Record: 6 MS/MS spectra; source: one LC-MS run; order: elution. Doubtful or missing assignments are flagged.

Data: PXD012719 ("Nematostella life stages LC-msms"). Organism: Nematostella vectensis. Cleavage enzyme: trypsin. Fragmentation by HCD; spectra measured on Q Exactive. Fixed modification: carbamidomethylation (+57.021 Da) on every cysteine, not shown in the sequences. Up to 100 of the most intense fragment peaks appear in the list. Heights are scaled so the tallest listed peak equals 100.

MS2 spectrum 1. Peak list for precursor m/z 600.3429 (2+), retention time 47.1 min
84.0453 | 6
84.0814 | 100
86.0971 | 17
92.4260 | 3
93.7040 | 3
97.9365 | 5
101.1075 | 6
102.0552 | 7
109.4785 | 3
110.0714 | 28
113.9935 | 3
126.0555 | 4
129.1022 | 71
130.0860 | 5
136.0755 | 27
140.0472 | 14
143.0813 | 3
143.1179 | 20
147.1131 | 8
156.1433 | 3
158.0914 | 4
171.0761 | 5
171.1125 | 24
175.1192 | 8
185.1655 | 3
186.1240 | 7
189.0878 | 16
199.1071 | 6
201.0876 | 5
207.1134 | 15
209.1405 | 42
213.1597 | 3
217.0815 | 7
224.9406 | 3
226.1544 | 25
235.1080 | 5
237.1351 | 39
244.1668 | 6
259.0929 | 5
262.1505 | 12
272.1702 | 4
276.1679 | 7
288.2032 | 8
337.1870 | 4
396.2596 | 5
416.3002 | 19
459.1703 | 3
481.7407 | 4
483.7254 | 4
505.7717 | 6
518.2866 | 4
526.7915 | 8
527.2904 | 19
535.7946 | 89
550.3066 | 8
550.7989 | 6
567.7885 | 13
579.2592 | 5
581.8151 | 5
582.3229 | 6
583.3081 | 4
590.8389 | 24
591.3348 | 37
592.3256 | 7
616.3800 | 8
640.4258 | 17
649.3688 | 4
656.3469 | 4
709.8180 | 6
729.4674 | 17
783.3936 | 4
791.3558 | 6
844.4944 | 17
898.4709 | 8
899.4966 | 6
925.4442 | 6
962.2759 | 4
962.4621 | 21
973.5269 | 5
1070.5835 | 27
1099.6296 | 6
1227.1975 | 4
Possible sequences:
1. KPEDIAEIRK selected as M+1 | 0.99
Monoisotopic mass: 1197.6717 Da | Matched intensity: 51%
Interpreted peaks: K-NH3 immonium (84.0814), y9++ (535.7946), y1-H2O+ (129.1022), precursor-NH3++ (591.3348), y9+ (1070.5835), b2+ (226.1544), precursor-H2O++ (590.8389), y3+ (416.3002), y9-NH3++ (527.2904), L/I immonium (86.0971), y7+ (844.4944), y6+ (729.4674), b9++ (526.7915), y1+ (147.1131), y5+ (616.3800), E immonium (102.0552), a1+ (101.1075), E-H2O immonium (84.0453), y1-NH3+ (130.0860), y8+ (973.5269), b5+ (583.3081), b9-NH3++ (518.2866), b7+ (783.3936), b3-H2O+ (337.1870)

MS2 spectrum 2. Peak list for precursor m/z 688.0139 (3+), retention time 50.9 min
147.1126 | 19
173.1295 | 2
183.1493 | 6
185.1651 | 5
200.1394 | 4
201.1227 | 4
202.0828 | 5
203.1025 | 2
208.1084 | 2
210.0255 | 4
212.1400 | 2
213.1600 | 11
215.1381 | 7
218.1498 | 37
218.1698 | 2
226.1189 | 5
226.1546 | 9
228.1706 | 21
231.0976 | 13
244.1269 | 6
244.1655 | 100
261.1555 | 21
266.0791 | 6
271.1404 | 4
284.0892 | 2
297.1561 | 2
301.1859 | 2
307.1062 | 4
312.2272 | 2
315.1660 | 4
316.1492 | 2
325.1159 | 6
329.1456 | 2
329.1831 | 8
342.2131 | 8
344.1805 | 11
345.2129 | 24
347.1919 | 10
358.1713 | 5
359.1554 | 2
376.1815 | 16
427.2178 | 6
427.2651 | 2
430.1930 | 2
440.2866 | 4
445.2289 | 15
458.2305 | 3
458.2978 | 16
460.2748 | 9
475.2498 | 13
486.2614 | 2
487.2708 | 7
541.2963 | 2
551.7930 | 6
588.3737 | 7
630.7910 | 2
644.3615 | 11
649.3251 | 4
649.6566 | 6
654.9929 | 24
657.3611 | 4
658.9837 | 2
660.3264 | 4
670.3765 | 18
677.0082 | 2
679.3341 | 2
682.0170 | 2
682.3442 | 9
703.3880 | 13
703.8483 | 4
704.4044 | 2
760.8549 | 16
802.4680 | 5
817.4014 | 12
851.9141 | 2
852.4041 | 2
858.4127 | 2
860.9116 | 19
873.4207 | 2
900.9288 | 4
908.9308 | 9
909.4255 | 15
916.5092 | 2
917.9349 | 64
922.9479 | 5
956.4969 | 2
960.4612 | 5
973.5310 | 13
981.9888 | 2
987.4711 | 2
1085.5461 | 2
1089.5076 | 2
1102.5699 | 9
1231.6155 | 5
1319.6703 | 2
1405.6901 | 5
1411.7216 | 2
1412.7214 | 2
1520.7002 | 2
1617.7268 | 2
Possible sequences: no peptide assigned

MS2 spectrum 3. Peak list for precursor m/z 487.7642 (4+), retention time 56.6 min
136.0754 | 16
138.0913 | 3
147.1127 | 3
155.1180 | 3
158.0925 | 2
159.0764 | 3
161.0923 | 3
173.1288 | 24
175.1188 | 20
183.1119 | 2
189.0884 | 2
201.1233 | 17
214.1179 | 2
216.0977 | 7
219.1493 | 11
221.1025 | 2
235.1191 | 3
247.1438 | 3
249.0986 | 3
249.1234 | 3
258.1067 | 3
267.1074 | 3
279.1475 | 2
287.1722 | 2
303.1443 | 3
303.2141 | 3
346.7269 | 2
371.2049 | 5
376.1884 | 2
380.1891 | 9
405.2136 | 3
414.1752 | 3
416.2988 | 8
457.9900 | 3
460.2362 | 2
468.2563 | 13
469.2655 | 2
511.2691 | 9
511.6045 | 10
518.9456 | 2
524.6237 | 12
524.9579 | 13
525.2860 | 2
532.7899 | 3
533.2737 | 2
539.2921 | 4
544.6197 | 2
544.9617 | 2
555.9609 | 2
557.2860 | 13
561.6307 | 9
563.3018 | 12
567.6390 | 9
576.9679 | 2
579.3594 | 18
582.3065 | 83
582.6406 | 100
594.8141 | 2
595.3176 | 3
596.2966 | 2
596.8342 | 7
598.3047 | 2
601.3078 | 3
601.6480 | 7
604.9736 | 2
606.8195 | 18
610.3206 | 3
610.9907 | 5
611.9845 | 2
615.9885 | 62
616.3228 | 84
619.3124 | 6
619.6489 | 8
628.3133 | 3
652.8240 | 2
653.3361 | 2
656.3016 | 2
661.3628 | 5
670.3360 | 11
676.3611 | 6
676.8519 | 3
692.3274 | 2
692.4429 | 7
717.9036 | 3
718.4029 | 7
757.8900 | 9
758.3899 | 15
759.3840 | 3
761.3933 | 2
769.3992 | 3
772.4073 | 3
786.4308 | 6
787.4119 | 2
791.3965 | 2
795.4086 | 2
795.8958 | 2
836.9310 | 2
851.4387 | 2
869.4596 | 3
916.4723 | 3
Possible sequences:
1. VFEHIEKNEELYIKR selected as M+1 | 0.99
Monoisotopic mass: 1946.0262 Da | Matched intensity: 19%
Interpreted peaks: y1+ (175.1188), y4+ (579.3594), Y immonium (136.0754), y12+++ isotope (524.9579), y12+++ (524.6237), a2+ (219.1493), y13+++ (567.6390), y3+ (416.2988), y11++ isotope (718.4029), y5+ (692.4429), y9++ (596.8342), y12++ (786.4308), y10++ (661.3628), y11++ (717.9036), y8++ (532.7899), b2+ (247.1438), y2+ (303.2141), y5++ (346.7269), y1-NH3+ (158.0925), b3+ (376.1884)

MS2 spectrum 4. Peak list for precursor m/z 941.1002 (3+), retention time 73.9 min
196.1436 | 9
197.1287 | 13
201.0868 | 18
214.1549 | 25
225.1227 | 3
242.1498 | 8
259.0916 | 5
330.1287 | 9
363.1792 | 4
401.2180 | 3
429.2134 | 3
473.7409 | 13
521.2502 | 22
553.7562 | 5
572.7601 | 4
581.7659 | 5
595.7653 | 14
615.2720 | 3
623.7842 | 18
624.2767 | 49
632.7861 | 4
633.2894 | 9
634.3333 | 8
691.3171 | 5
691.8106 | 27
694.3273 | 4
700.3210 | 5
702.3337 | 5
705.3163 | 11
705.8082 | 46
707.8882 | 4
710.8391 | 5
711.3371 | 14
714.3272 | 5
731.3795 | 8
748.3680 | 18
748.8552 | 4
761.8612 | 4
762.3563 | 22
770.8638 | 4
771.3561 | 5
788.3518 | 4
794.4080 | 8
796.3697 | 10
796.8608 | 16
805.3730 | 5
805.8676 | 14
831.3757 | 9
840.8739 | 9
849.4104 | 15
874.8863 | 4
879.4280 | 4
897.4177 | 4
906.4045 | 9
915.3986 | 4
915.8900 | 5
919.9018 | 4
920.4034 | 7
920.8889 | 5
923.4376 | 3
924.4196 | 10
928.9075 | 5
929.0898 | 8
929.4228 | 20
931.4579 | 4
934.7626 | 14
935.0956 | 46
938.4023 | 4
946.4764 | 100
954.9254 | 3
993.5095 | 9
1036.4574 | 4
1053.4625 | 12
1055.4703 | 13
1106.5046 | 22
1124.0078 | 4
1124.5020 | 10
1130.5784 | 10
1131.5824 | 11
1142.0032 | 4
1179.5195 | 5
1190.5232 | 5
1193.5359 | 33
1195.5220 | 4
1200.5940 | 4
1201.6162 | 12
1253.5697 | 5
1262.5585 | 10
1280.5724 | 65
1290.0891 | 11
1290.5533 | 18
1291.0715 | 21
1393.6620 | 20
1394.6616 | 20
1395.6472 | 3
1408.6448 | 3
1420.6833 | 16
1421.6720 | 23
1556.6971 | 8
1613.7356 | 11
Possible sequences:
1. QLGFQHTEEHGYLSSCPTNLGTGMR selected as M+1 | 0.99
Monoisotopic mass: 2819.2755 Da | Matched intensity: 63%
Interpreted peaks: y9+ (946.4764), y12+ (1280.5724), b11-NH3++ (624.2767), precursor-NH3+++ (935.0956), b12-NH3++ (705.8082), y11+ (1193.5359), a2+ (214.1549), y10+ (1106.5046), y5+ (521.2502), b13-NH3++ (762.3563), y13+ isotope (1394.6616), y13+ (1393.6620), b11-H2O++ (623.7842), y7+ (748.3680), precursor-H2O+++ (934.7626), b14-NH3++ (805.8676), b10-NH3++ (595.7653), y19++ (1055.4703), y9++ (473.7409), b9-NH3+ (1053.4625), y23++ (1290.0891), b12-H2O++ (705.3163), y15+ (1613.7356), b8-NH3+ (924.4196), y12-H2O+ (1262.5585), y20++ isotope (1124.5020), b11++ isotope (633.2894), y6+ (634.3333), y14+ (1556.6971), b2+ (242.1498), y21-NH3++ (1179.5195), b14-H2O++ (805.3730), b12++ (714.3272), y10++ (553.7562), b16-H2O++ (928.9075), b10-NH3+ (1190.5232), internal EE (259.0916), b13-H2O++ (761.8612), b11++ (632.7861), b6-NH3+ (694.3273), y3+ (363.1792), y20++ (1124.0078), b20-NH3++ (1142.0032), b13++ (770.8638), b8-H2O+ (923.4376), b2-NH3+ (225.1227), b4-NH3+ (429.2134)

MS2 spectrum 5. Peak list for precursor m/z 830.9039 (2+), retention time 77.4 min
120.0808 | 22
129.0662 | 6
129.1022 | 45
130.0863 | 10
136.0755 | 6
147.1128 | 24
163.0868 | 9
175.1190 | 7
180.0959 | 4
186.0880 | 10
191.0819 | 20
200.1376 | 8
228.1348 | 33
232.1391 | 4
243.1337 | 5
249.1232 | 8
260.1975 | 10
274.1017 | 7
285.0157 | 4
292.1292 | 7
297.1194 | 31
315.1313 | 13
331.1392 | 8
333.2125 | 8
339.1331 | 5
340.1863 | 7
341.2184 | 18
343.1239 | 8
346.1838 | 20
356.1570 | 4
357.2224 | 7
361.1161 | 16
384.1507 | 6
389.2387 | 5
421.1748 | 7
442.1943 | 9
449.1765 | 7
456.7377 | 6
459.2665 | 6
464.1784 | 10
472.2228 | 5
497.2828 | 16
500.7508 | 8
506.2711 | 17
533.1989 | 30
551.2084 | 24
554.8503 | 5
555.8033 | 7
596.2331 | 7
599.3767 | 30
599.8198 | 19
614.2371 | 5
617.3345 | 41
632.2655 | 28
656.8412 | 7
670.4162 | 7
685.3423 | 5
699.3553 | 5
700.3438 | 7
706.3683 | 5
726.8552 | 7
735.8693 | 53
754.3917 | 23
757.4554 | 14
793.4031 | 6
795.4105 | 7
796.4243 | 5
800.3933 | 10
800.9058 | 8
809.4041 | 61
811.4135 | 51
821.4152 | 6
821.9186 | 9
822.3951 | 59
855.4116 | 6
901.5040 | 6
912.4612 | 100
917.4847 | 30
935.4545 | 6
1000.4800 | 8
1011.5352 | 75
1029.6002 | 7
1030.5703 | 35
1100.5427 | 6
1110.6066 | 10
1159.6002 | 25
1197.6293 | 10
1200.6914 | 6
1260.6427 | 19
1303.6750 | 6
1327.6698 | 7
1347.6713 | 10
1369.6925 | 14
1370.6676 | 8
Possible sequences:
1. [Carbamyl]-FTGDSVVTGHGTINGR | 0.85
2. other | 0.15
Monoisotopic mass: 1659.7965 Da | Mass error: -2.0 ppm | Matched intensity: 51%
Interpreted peaks: y9+ (912.4612), y10+ (1011.5352), precursor-NH3++ (822.3951), y15++ (735.8693), y8+ (811.4135), y6+ (617.3345), internal IN (228.1348), b5-H2O+ (533.1989), b6-H2O+ (632.2655), b5+ (551.2084), y7+ (754.3917), F immonium (120.0808), y3+ (346.1838), b1+ (191.0819), y10++ (506.2711), y14+ (1369.6925), y12+ (1197.6293), y11+ (1110.6066), b4+ (464.1784), a1+ (163.0868), internal IN-CO (200.1376), b3-H2O+ (331.1392), internal TGD (274.1017), y15-H2O++ (726.8552), y13++ (656.8412), b2+ (292.1292), y1+ (175.1190), y11++ (555.8033), y8-H2O+ (793.4031), y9++ (456.7377), y4+ (459.2665), y14++ (685.3423), y2+ (232.1391)

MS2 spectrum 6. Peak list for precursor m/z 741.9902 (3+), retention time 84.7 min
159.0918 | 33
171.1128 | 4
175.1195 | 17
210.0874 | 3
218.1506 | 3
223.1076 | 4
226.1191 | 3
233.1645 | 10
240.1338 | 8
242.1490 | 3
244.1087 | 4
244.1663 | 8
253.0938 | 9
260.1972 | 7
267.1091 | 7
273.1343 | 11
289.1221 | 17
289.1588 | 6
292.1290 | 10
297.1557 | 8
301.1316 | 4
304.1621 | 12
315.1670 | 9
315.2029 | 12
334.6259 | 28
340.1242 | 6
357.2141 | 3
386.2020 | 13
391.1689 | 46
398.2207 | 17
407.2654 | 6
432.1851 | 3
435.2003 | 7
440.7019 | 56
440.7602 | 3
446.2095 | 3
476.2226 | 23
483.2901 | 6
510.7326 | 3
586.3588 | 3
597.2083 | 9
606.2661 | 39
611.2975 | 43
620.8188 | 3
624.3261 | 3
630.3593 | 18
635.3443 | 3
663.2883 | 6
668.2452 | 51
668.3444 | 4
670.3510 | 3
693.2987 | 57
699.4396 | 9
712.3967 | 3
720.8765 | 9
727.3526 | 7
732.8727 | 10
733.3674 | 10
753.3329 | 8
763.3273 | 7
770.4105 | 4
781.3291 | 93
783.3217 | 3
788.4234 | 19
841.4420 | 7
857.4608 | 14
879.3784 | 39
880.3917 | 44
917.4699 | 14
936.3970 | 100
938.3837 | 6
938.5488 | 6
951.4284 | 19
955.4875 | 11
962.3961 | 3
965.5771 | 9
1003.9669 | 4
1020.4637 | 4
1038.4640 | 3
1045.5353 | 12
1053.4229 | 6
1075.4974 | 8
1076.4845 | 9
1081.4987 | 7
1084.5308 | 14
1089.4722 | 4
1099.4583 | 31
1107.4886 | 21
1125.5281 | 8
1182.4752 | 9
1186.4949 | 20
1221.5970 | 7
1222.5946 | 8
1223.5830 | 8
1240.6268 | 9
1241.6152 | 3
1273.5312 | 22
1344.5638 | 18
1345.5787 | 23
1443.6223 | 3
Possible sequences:
1. HDSPCALVASSYGWSGNMER | 0.99
Monoisotopic mass: 2222.9473 Da | Mass error: +0.6 ppm | Matched intensity: 62%
Interpreted peaks: y8+ (936.3970), b7+ (781.3291), y6+ (693.2987), b8++ (440.7019), b6+ (668.2452), b7++ (391.1689), b8+ (880.3917), y7+ (879.3784), y5+ (606.2661), W immonium (159.0918), y9+ (1099.4583), b6++ (334.6259), b13+ (1345.5787), b9++ (476.2226), y11+ (1273.5312), b11-H2O+ (1107.4886), y10+ (1186.4949), b9+ (951.4284), y12+ (1344.5638), y1+ (175.1195), y2+ (304.1621), b5+ (597.2083), b2+ (253.0938), a7+ (753.3329), y3+ (435.2003), b7-H2O+ (763.3273), b3+ (340.1242), internal GW (244.1087), internal VA (171.1128), b10-H2O+ (1020.4637), b10+ (1038.4640), y13+ (1443.6223), b4-H2O++ (210.0874), b10-H2O++ (510.7326)